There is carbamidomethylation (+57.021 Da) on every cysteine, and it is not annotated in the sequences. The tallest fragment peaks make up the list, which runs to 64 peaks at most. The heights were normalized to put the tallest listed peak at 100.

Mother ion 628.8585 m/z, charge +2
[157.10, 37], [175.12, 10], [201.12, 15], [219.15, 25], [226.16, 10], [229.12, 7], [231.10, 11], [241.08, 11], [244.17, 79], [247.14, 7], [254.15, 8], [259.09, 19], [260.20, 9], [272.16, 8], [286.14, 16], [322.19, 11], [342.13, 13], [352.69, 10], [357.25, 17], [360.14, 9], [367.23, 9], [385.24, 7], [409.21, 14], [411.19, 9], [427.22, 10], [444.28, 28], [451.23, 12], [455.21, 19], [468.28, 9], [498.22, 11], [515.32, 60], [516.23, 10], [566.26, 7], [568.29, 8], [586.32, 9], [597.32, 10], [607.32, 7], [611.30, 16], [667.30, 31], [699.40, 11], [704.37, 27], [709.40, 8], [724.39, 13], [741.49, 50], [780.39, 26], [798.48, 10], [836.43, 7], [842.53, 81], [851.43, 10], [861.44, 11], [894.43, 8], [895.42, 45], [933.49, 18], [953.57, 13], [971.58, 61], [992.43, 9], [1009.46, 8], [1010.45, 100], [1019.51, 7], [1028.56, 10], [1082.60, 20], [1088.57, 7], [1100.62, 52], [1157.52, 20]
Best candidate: GVEETIIASLPK [0.99]
Modifications: none
Monoisotopic mass: 1255.7024 Da
Precursor error: +0.1 ppm
Share of listed intensity explained: 54%
Backbone bonds with an ion: 8 of 11
Matched peaks: 157.10 [b2] | 201.12 [int. SL] | 226.16 [y2-H2O] | 229.12 [int. VE] | 231.10 [int. ET] | 241.08 [int. EE-H2O] | 244.17 [y2] | 254.15 [int. IAS-H2O] | 259.09 [int. EE] | 272.16 [int. IAS] | 286.14 [b3] | 342.13 [int. EET-H2O] | 357.25 [y3] | 360.14 [int. EET] | 385.24 [int. IIAS] | 444.28 [y4] | 498.22 [b5-H2O] | 515.32 [y5] | 516.23 [b5] | 611.30 [b6-H2O] | 724.39 [b7-H2O] | 741.49 [y7] | 842.53 [y8] | 953.57 [y9-H2O] | 971.58 [y9] | 1082.60 [y10-H2O] | 1100.62 [y10]

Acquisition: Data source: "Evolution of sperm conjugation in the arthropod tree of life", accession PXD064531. Sample details: organism: Cuerna striata; material: spermatostyles (pooled from several males); extract: SDS-PAGE gel slice, in-gel tryptic digest; fraction: gel slice 2. Digestion was done with trypsin. The instrument used was Orbitrap Fusion Lumos.